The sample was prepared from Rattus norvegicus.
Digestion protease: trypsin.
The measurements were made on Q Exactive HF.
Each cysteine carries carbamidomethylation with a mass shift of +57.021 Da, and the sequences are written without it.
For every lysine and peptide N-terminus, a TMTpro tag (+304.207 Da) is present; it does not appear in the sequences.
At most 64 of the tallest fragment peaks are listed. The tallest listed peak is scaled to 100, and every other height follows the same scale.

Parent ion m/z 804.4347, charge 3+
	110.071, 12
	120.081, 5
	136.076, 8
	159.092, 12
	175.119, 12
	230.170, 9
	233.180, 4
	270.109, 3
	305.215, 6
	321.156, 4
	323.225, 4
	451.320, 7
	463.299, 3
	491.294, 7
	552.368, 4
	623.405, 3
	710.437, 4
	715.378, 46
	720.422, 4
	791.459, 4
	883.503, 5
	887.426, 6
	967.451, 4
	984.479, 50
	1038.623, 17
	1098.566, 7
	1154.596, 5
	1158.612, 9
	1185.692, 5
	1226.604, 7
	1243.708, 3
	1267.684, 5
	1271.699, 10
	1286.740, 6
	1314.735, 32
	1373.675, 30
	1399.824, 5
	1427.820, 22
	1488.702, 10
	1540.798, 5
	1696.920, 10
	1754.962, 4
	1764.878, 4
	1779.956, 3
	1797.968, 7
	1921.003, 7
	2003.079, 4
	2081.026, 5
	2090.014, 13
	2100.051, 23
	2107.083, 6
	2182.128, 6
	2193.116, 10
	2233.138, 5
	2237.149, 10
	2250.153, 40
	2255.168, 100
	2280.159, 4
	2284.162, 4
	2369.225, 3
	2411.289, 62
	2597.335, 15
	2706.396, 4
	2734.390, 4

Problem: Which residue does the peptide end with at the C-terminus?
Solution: Arginine (R).

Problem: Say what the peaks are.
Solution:
y1	175.119
y5	715.378
y7	887.426
y8	984.479
y10	1226.604
y11	1373.675
y12	1488.702
y13	1921.003
b1	491.294
b3	1038.623
b4	1185.692
b5	1314.735
b6	1427.820
b9	1696.920
b10	1797.968
y2-NH3	321.156
y8-NH3	967.451
b10-H2O	1779.956
a1	463.299
a5	1286.740
a6	1399.824
prec	2411.289
int PGD	270.109
imm. F	120.081
imm. Y	136.076
imm. W	159.092
whole tag	305.215

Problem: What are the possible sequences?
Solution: WKDFELPGDTLYYR
Certainty: 0.99

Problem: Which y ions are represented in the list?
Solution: y1, y5, y7, y8, y10, y11, y12 and y13.

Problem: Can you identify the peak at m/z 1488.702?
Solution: That peak, m/z 1488.702, is y12: the last 12 residues (DFELPGDTLYYR), charge 1+.